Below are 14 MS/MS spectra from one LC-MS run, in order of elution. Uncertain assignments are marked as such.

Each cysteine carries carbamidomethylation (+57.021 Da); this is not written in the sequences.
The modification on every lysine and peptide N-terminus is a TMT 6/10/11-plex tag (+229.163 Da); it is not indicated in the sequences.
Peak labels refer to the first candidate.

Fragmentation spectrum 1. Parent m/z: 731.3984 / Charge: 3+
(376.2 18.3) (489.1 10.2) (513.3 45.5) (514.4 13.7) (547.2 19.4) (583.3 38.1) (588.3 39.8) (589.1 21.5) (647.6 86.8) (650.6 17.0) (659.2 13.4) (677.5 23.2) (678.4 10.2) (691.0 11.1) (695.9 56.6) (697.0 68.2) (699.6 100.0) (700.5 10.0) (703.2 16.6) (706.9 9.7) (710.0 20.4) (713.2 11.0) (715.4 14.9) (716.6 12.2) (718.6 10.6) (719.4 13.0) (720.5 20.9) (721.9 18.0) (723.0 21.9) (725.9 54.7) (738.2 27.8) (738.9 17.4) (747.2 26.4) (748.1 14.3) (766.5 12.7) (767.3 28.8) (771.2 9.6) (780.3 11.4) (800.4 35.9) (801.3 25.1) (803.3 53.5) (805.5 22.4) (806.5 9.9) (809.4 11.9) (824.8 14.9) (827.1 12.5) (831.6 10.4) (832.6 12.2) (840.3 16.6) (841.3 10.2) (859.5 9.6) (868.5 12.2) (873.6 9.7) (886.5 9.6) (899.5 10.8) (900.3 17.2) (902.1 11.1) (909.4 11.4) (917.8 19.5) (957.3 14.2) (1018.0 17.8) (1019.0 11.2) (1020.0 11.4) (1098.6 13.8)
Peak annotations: 376.2 (y1), 513.3 (y2), 699.6 (y3), 800.4 (y4), 899.5 (y5), 1098.6 (y7), 725.9 (y10 2+), 803.3 (y12 2+), 902.1 (y14 2+), 588.3 (b3), 957.3 (b7), 583.3 (b9 2+), 647.6 (b10 2+), 697.0 (b11 2+), 514.4 (y2 iso1), 700.5 (y3 iso1)
Matches:
- CVVPGQSHAQVTWHK (0.99)
Elemental formula: C92[13C]8H156N26[15N]2O25S
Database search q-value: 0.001
Protein match: Basement membrane-specific heparan sulfate proteoglycan core protein (HSPG2, P98160)

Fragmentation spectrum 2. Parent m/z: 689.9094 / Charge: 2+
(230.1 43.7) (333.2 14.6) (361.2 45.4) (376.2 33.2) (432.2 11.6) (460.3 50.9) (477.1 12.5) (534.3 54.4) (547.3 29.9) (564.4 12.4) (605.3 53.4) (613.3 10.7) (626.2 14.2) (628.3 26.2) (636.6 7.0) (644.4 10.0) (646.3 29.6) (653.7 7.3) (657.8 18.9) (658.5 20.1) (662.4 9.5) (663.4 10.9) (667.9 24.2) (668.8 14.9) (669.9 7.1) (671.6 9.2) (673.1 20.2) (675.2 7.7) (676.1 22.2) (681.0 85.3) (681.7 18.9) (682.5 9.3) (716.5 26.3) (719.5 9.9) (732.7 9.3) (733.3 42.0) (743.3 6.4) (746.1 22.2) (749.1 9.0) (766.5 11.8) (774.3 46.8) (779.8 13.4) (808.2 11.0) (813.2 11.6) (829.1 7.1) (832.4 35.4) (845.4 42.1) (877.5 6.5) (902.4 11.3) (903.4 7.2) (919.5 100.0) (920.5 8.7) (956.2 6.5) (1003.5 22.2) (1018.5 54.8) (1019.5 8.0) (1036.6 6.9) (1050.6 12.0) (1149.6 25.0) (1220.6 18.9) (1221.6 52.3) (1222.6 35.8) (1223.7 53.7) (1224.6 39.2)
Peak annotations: 376.2 (y1), 477.1 (y2), 534.3 (y3), 605.3 (y4), 733.3 (y5), 832.4 (y6), 919.5 (y7), 1018.5 (y8), 361.2 (b1), 460.3 (b2), 547.3 (b3), 646.3 (b4), 774.3 (b5), 845.4 (b6), 902.4 (b7), 1003.5 (b8), 628.3 (b4-H2O), 333.2 (a1), 432.2 (a2), 681.0 (precursor-H2O 2+), 903.4 (b7 iso1), 920.5 (y7 iso1), 1019.5 (y8 iso1)
Matches:
- MVSVQAGTK (0.99)
Elemental formula: C54[13C]8H109N13[15N]2O17S
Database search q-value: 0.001
Protein match: ATP-dependent translocase ABCB1 (ABCB1, P08183)

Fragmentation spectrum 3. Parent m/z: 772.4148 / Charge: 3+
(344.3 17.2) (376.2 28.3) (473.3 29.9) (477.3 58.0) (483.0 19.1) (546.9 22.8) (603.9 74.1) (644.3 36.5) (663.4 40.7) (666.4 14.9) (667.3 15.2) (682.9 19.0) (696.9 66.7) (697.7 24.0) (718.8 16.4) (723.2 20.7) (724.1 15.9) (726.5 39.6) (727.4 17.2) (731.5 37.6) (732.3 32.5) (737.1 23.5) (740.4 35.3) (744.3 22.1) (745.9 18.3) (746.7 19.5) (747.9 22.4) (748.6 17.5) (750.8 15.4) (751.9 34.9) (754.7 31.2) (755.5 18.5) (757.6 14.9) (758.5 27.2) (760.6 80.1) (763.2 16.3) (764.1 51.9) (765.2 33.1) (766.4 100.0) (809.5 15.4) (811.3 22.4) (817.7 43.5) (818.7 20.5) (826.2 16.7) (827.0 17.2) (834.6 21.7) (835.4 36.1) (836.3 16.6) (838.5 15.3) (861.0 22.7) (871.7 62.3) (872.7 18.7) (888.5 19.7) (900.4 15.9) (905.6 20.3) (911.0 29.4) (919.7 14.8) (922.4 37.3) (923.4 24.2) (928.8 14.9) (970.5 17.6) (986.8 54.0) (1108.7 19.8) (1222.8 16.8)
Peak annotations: 376.2 (y1), 477.3 (y2), 663.4 (y3), 835.4 (y5), 922.4 (y6), 1108.7 (y7), 986.8 (y15 2+), 483.0 (b7 2+), 546.9 (b8 2+), 603.9 (b9 2+), 696.9 (b10 2+), 740.4 (b11 2+), 919.7 (b14 2+), 970.5 (b15 2+), 731.5 (b11-H2O 2+), 726.5 (y10 2+ or b5), 766.4 (precursor-H2O 3+), 836.3 (y5 iso1), 923.4 (y6 iso1)
Matches:
- IPASQHTQNWSATWTK isolated at M+1 (0.90)
Elemental formula: C99[13C]8H162N26[15N]2O29
Protein match: Vinexin (SORBS3, O60504)

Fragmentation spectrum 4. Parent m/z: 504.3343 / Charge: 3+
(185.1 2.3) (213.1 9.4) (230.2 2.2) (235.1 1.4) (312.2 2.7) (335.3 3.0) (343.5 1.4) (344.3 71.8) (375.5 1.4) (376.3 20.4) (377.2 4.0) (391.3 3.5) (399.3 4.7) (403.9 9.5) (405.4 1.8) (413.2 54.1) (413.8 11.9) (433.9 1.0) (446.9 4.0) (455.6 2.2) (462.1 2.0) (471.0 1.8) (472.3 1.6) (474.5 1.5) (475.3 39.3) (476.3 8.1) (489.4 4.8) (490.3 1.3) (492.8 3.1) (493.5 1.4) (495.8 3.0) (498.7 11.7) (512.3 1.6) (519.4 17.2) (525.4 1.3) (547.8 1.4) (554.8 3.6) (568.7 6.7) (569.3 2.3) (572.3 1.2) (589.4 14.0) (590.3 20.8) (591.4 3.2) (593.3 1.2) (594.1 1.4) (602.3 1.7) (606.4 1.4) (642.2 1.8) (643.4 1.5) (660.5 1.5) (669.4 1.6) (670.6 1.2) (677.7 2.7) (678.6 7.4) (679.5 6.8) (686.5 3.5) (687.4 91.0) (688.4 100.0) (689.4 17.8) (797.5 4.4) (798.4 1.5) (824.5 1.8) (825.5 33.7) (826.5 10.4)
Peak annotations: 376.3 (y1), 554.8 (y8 2+), 590.3 (y9 2+), 335.3 (b5 2+), 825.5 (b6), 413.2 (b6 2+), 519.4 (b8 2+), 569.3 (y3-NH3), 377.2 (y1 iso1), 826.5 (b6 iso1)
Matches:
- TALGPRVLPK isolated at M+1 (0.99)
Elemental formula: C64[13C]8H126N16[15N]2O16
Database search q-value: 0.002
Protein match: Arf-GAP with SH3 domain, ANK repeat and PH domain-containing protein 1 (ASAP1, Q9ULH1)

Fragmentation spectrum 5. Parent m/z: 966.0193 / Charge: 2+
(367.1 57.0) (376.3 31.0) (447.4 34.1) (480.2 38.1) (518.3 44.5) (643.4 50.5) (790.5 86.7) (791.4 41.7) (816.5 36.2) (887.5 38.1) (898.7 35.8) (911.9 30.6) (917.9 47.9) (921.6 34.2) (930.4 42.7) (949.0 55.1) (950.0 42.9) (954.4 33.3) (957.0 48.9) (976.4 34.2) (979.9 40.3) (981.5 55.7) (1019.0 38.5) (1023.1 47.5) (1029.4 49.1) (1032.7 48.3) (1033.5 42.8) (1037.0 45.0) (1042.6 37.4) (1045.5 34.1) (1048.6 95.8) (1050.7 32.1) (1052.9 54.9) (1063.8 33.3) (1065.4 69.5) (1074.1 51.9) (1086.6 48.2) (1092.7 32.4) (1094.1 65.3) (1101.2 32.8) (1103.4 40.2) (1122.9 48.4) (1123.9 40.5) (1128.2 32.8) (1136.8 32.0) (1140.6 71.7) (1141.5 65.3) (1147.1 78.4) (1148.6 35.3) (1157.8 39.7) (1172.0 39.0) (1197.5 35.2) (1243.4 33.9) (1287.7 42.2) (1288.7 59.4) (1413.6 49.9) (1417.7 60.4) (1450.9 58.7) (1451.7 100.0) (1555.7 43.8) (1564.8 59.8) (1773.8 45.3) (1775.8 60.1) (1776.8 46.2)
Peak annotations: 376.3 (y1), 447.4 (y2), 518.3 (y3), 954.4 (y7), 1140.6 (y8), 1287.7 (y9), 1450.9 (y10), 367.1 (b1), 480.2 (b2), 643.4 (b3), 790.5 (b4), 791.4 (b4 iso1), 1141.5 (y8 iso1)
Matches:
- HLYFWGYSEAAK isolated at M+1 (0.99)
Elemental formula: C88[13C]8H134N18[15N]2O22
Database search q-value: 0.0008
Protein match: Microsomal glutathione S-transferase 2 (MGST2, Q99735)

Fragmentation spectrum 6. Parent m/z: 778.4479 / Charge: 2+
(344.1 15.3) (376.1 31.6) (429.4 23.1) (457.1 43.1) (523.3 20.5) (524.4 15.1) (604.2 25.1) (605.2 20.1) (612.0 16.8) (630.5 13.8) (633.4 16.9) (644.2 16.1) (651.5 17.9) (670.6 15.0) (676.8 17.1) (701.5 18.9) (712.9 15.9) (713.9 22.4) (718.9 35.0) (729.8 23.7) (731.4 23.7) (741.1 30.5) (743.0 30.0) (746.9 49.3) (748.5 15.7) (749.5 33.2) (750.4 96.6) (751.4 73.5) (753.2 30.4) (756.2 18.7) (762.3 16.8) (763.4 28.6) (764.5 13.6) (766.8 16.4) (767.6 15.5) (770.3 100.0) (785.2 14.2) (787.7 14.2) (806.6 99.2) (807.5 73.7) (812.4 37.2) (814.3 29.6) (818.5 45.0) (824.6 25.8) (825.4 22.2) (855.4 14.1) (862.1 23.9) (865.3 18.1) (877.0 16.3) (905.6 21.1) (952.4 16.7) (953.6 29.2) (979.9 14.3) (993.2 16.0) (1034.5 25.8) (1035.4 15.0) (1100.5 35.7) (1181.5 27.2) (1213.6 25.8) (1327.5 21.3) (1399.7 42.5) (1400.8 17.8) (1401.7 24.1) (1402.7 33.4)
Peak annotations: 376.1 (y1), 523.3 (y2), 651.5 (y3), 750.4 (y4), 865.3 (y5), 952.4 (y6), 344.1 (b1), 457.1 (b2), 604.2 (b3), 806.6 (b5), 905.6 (b6), 633.4 (y3-H2O), 770.3 (precursor-NH3 2+)
Matches:
- NLFSDVQFK (0.99)
Elemental formula: C67[13C]8H116N14[15N]2O19
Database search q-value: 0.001
Protein match: X-ray repair cross-complementing protein 6 (XRCC6, P12956)

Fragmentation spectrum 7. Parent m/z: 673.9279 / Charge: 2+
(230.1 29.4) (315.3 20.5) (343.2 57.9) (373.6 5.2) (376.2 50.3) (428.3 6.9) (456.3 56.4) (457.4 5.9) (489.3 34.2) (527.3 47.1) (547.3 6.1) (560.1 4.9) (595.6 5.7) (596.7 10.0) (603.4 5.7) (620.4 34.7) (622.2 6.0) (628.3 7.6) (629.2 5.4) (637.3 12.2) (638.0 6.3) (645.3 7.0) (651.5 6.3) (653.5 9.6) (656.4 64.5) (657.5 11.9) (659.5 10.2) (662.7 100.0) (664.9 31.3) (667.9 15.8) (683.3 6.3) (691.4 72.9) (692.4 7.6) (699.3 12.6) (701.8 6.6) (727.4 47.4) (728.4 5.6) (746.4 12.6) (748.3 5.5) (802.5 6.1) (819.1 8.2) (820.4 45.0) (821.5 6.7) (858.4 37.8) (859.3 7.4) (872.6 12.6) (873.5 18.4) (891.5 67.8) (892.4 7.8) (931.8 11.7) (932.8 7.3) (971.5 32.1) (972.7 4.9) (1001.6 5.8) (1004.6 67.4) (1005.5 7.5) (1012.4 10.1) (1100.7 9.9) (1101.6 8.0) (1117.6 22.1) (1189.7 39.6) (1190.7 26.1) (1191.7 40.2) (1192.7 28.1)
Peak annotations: 376.2 (y1), 489.3 (y2), 620.4 (y3), 691.4 (y4), 820.4 (y5), 891.5 (y6), 1004.6 (y7), 343.2 (b1), 456.3 (b2), 527.3 (b3), 656.4 (b4), 727.4 (b5), 858.4 (b6), 971.5 (b7), 603.4 (y3-NH3), 802.5 (y5-H2O), 873.5 (y6-H2O), 315.3 (a1), 428.3 (a2), 664.9 (precursor-H2O 2+), 457.4 (b2 iso1), 657.5 (b4 iso1), 692.4 (y4 iso1), 728.4 (b5 iso1), 821.5 (y5 iso1), 859.3 (b6 iso1), 892.4 (y6 iso1), 1005.5 (y7 iso1)
Matches:
- LLAEAMLK (0.99)
Elemental formula: C56[13C]8H113N11[15N]2O15S
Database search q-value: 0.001
Protein match: Endophilin-A1 (SH3GL2, Q99962)

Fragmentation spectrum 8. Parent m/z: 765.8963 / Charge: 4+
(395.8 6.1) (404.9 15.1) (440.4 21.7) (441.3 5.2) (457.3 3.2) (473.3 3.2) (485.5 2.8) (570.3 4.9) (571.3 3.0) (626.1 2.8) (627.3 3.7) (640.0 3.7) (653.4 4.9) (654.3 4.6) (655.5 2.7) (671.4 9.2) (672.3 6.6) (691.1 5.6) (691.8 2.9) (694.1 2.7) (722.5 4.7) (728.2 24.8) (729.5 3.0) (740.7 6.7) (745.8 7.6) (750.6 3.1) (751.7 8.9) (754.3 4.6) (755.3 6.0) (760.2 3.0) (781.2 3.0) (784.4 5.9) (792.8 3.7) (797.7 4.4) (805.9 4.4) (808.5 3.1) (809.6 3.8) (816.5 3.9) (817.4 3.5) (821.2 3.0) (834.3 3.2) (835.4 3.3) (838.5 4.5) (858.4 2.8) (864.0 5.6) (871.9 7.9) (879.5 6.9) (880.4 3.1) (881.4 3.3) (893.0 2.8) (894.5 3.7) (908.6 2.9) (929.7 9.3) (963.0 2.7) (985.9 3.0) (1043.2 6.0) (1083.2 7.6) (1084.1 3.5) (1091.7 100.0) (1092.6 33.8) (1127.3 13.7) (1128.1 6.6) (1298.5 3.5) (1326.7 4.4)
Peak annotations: 871.9 (y13 2+), 929.7 (y14 2+), 985.9 (y15 2+), 1043.2 (y16 2+), 1091.7 (y17 2+), 728.2 (y17 3+), 1127.3 (y18 2+), 751.7 (y18 3+), 457.3 (b2), 570.3 (b3), 671.4 (b4), 808.5 (b5), 404.9 (b5 2+), 879.5 (b6), 440.4 (b6 2+), 894.5 (b14 2+), 653.4 (b4-H2O), 880.4 (b6 iso1)
Matches:
- NIITHAPNLDNIELYWN[Deamidated]SYNNRR (0.55)
- NIITHAPNLDN[Deamidated]IELYWNSYNNRR (0.20)
- NIITHAPNLDNIELYWNSYNN[Deamidated]RR (0.10)
- NIITHAPNLDNIELYWNSYN[Deamidated]NRR (0.05)
The site of the modification is ambiguous.
Protein match: Protein NDRG2 (NDRG2, Q9UN36)

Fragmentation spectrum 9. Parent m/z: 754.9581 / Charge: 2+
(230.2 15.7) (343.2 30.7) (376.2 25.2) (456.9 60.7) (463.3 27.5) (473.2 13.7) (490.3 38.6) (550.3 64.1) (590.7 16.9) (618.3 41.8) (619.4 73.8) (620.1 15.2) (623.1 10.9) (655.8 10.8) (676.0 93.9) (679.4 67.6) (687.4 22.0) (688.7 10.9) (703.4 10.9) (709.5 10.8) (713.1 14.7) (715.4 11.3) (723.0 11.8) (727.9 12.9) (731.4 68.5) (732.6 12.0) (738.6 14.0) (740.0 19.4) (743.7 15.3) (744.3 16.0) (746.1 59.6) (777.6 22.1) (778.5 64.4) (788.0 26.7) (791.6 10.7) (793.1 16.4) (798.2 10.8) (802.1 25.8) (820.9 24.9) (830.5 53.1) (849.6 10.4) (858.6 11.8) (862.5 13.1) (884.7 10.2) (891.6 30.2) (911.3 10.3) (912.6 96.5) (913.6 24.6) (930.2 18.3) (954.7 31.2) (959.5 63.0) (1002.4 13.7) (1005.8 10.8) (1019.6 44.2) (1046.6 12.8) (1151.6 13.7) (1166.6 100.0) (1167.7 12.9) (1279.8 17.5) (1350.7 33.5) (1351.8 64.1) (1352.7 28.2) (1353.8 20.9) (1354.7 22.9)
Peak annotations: 376.2 (y1), 463.3 (y2), 550.3 (y3), 679.4 (y4), 778.5 (y5), 891.6 (y6), 1019.6 (y7), 1166.6 (y8), 343.2 (b1), 490.3 (b2), 618.3 (b3), 731.4 (b4), 830.5 (b5), 959.5 (b6), 1046.6 (b7), 703.4 (a4), 746.1 (precursor-H2O 2+), 1167.7 (y8 iso1)
Matches:
- LFQLVESSK (0.99)
Elemental formula: C64[13C]8H119N13[15N]2O19
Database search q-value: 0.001
Protein match: Nostrin (NOSTRIN, Q8IVI9)

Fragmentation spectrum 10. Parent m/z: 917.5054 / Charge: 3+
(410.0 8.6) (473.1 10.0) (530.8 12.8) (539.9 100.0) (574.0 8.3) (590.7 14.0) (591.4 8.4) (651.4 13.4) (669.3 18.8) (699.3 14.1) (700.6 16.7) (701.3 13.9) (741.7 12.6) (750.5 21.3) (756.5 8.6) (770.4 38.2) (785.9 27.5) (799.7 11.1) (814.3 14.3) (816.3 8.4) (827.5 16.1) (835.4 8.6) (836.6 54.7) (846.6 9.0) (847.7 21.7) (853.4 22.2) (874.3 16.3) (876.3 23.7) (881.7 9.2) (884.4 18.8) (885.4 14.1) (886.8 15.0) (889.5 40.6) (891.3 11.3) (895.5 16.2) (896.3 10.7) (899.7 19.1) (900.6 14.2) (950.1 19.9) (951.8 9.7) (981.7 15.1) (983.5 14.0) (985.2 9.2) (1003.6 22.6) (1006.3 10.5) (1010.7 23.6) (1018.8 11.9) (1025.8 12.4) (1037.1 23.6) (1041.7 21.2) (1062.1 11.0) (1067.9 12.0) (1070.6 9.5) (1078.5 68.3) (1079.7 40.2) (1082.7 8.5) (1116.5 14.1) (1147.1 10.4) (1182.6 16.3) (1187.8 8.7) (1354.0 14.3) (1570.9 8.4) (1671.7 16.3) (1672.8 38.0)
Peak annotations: 669.3 (y4), 756.5 (y5), 827.5 (y6), 884.4 (y7), 1078.5 (y9), 539.9 (y9 2+), 750.5 (b12 2+), 785.9 (b13 2+), 1671.7 (b14), 836.6 (b14 2+), 1187.8 (b22 2+), 651.4 (b10 2+ or y4-H2O), 1079.7 (y9 iso1)
Matches:
- ISFPPSCPDAVVATPPGASPPVK isolated at M+1 (0.90)
Elemental formula: C120[13C]8H203N27[15N]2O35S
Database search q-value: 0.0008
Protein match: Actin filament-associated protein 1-like 2 (AFAP1L2, Q8N4X5)

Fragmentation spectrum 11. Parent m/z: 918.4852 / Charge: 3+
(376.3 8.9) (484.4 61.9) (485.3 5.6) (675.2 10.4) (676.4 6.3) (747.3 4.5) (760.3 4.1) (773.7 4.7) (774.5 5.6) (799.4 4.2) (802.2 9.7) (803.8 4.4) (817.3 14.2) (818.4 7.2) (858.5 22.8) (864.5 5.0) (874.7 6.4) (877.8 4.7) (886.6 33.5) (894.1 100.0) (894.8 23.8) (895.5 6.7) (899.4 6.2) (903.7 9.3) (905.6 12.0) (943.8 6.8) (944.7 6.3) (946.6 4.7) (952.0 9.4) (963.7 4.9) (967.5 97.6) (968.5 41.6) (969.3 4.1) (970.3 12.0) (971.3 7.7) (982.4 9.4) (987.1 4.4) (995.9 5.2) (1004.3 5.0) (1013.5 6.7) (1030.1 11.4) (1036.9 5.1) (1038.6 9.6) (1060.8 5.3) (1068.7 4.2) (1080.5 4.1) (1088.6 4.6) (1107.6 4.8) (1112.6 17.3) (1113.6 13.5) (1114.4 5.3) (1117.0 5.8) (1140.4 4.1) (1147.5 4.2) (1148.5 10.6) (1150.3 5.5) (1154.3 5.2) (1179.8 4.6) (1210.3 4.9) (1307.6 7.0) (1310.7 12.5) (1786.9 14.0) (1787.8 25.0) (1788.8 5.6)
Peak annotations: 376.3 (y1), 967.5 (y7), 484.4 (y7 2+), 1038.6 (y8), 817.3 (b5), 1013.5 (b7), 1112.6 (b8), 802.2 (b12 2+), 858.5 (b13 2+), 1786.9 (b14), 894.1 (b14 2+), 799.4 (b5-H2O), 886.6 (a6), 982.4 (b16-H2O 2+ or b16-NH3 2+), 818.4 (b5 iso1), 968.5 (y7 iso1), 1113.6 (b8 iso1)
Matches:
- MQSLQPVVSCGWLAPPPN[Deamidated]GQK (0.75)
- MQSLQPVVSCGWLAPPPNGQ[Deamidated]K (0.15)
The site of the modification is ambiguous.
Protein match: Sushi domain-containing protein 2 (SUSD2, Q9UGT4)

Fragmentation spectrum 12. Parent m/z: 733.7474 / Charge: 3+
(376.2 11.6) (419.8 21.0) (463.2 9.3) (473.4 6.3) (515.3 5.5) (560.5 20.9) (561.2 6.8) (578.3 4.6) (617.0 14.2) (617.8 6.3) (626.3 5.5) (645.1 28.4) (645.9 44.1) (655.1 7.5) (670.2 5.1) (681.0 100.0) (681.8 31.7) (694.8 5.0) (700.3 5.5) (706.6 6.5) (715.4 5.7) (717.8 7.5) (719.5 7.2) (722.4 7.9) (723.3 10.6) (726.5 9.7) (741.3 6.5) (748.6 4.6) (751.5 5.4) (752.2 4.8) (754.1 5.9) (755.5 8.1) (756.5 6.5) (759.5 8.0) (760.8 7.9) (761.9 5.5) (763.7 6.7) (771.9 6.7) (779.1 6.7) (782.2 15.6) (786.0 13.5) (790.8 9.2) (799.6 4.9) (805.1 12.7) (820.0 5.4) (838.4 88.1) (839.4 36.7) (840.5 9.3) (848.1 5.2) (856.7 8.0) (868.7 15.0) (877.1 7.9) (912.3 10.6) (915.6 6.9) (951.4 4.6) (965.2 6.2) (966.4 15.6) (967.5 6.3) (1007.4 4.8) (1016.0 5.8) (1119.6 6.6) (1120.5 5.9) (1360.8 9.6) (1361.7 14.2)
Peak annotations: 376.2 (y1), 463.2 (y2), 626.3 (y3), 741.3 (y4), 838.4 (y5), 419.8 (y5 2+), 966.4 (y7), 915.6 (b6), 1119.6 (b8), 560.5 (b8 2+), 617.0 (b9 2+), 645.9 (b10 2+), 1360.8 (b11), 681.0 (b11 2+), 868.7 (b14 2+), 912.3 (b15 2+), 723.3 (y4-H2O), 839.4 (y5 iso1), 967.5 (y7 iso1), 1120.5 (b8 iso1)
Matches:
- VVINPYFGLGAPDYSK isolated at M+1 (0.99)
Elemental formula: C99[13C]8H162N20[15N]2O27
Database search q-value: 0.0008
Protein match: Krev interaction trapped protein 1 (KRIT1, O00522)

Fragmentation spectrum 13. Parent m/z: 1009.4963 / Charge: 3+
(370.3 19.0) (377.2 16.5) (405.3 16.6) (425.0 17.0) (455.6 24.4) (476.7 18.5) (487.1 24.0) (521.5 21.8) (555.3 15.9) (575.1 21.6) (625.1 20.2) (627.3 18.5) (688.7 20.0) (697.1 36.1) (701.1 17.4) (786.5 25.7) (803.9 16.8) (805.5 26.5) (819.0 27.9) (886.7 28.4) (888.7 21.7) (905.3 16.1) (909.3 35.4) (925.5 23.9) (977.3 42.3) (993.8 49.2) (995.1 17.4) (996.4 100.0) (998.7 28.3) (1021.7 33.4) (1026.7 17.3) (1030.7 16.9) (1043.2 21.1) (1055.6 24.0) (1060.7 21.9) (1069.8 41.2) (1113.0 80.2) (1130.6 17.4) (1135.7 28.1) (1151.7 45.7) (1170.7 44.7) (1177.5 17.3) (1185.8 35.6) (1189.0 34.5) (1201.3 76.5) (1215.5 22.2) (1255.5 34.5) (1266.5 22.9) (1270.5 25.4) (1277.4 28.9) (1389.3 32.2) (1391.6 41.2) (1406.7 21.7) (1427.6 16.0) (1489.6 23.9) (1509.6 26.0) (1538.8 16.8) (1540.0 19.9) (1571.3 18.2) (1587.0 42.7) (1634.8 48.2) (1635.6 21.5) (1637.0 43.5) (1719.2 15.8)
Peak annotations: 425.0 (y3), 625.1 (y5), 1021.7 (y9), 1135.7 (y10), 1634.8 (y14), 886.7 (y15 2+), 909.3 (b6), 1391.6 (b10), 1201.3 (b19 2+), 1635.6 (y14 iso1)
Matches:
- TSFSWATPFHPCLENPALDLSSYR isolated at M+1 (0.55)

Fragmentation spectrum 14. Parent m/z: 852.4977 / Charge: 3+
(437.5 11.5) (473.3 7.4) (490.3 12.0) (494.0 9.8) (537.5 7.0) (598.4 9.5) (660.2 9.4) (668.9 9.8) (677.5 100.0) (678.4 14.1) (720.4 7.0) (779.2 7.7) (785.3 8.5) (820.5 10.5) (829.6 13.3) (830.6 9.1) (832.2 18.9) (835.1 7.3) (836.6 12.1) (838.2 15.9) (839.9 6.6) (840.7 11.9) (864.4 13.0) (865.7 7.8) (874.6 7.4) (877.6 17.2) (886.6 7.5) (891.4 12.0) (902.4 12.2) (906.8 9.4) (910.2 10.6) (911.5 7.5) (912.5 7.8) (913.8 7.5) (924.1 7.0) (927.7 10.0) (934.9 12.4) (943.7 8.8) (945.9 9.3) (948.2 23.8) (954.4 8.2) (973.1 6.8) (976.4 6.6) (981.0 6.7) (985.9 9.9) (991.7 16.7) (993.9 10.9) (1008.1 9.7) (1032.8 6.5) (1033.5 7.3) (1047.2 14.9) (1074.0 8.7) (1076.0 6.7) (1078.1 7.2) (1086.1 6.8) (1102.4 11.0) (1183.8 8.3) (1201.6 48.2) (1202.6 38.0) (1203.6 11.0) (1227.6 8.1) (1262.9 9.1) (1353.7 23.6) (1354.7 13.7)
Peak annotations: 490.3 (y2), 660.2 (y4), 902.4 (y6), 1353.7 (y10), 677.5 (y10 2+), 785.3 (y12 2+), 1078.1 (y17 2+), 598.4 (b4), 1201.6 (b9), 891.4 (b14 2+), 948.2 (b15 2+), 976.4 (b16 2+), 473.3 (y2-NH3), 1202.6 (b9 iso1), 1354.7 (y10 iso1)
Matches:
- IGVVFQISQPPEQELGINK isolated at M+1 (0.80)

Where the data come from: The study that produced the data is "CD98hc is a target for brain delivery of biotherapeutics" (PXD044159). The sample was taken from Homo sapiens. Digested with trypsin. For these measurements the instrument was Orbitrap Fusion and fragmentation was done by CID. Fragment masses are of low resolution, good to about 0.5 m/z.